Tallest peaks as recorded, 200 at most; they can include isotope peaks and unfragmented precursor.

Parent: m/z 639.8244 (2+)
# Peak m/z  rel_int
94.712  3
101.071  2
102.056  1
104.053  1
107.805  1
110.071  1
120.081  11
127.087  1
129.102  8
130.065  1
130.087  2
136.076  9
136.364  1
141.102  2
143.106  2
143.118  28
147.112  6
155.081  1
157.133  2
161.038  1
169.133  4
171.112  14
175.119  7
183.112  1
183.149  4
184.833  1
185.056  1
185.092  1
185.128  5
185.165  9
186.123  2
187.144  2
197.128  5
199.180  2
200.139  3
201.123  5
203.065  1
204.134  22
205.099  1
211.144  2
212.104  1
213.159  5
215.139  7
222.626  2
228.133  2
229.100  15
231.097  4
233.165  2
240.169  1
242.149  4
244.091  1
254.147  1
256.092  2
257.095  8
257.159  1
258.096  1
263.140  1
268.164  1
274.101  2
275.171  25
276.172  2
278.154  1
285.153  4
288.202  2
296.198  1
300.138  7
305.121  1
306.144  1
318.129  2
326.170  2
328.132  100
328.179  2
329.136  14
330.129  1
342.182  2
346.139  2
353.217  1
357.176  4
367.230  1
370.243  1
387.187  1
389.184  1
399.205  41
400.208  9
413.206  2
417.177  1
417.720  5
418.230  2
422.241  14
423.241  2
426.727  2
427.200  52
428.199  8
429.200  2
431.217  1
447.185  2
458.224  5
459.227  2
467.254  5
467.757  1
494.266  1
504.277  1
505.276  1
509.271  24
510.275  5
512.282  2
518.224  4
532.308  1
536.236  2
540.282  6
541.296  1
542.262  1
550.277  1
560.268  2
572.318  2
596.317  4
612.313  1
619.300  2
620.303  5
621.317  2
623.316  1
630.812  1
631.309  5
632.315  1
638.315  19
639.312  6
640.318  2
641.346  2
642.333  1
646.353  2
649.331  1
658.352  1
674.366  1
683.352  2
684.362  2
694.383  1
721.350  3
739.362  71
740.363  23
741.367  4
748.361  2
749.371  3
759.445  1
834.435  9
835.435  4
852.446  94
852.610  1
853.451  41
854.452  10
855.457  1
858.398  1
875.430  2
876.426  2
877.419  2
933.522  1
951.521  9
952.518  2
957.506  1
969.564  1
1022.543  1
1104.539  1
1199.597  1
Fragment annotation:
147.112,y1 +K
204.134,y2 +G
275.171,y3 +A
422.241,y4 +F
509.271,y5 +S
739.362,y7 +TE
852.446,y8 +L
426.727,y8++
951.521,y9 +V
1022.543,y10 +A
257.095,b2 +C[+39.9949]I
328.132,b3 +A
427.200,b4 +V
540.282,b5 +L
129.102,y1-H2O
130.087,y1-NH3
186.123,y2-H2O
257.159,y3-H2O
620.303,y6-H2O
721.350,y7-H2O
834.435,y8-H2O
417.720,y8-H2O++
467.254,y9-H2O++
623.316,b6-H2O
229.100,a2
300.138,a3
399.205,a4
630.812,precursor-H2O++
631.309,precursor-NH3++
143.118,internal-AV-CO
157.133,internal-IA-CO
171.112,internal-AV
185.128,internal-IA
185.165,internal-VL-CO
187.144,internal-LT-CO
197.128,internal-LT-H2O
213.159,internal-VL
215.139,internal-LT
231.097,internal-TE
306.144,internal-SFA
318.129,internal-TES
431.217,internal-LTES
102.056,E immonium
120.081,F immonium
258.096,b2 13C
276.172,y3 13C
329.136,b3 13C
400.208,a4 13C
423.241,y4 13C
467.757,y9-H2O++ 13C
510.275,y5 13C
740.363,y7 13C
741.367,y7 13C2
835.435,y8-H2O 13C
853.451,y8 13C
854.452,y8 13C2
855.457,y8 13C3
952.518,y9 13C
Possible identities:
- C[+39.9949]IAVLTESFAGK, probability 75%
- other, probability 25%
Measured neutral mass: 1277.634 Da

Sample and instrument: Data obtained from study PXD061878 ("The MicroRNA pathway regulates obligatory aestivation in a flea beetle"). Organism of origin: Psylliodes chrysocephalus. Recorded for this sample: material: whole body, adult females (pool of 4). Enzymatic digestion was performed using trypsin. Peptides were fragmented with HCD and the spectra were recorded on Q Exactive.